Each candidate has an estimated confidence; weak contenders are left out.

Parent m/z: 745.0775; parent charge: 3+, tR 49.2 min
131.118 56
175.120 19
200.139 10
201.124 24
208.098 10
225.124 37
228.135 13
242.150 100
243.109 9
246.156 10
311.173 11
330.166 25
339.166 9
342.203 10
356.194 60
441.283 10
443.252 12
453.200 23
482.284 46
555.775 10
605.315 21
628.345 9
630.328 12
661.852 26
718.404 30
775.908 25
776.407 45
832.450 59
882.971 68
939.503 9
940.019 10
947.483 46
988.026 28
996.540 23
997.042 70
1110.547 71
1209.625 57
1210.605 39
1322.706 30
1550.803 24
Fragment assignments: {"y1": 175.120, "y2": 246.156, "y4": 482.284, "y6": 718.404, "y7": 832.450, "y8": 947.483, "y9": 1110.547, "y9(2+)": 555.775, "y10": 1209.625, "y10(2+)": 605.315, "y11": 1322.706, "y11(2+)": 661.852, "y13": 1550.803, "y13(2+)": 775.908, "y15(2+)": 882.971, "y16(2+)": 939.503, "y17(2+)": 996.540, "b2": 242.150, "b3": 356.194, "y17-NH3(2+)": 988.026, "b2-NH3": 225.124, "b3-NH3": 339.166, "int NL-CO": 200.139, "int NL": 228.135, "int QN": 243.109, "int TID": 330.166, "int IDI": 342.203, "int LTID": 443.252, "y13(2+) M+1": 776.407}
Top candidate: LQNLTIDILVYDNHVHVAR (0.99)
Molecular formula: C100H161N29O29; Backbone bonds with an ion: 13 of 18; Stretches of unproven order: L1-Q2, T5-I6, D7-I8, H14-V15, H16-V17

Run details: Species sampled: Homo sapiens. The proteins had been digested by trypsin. Precursors were fragmented using HCD.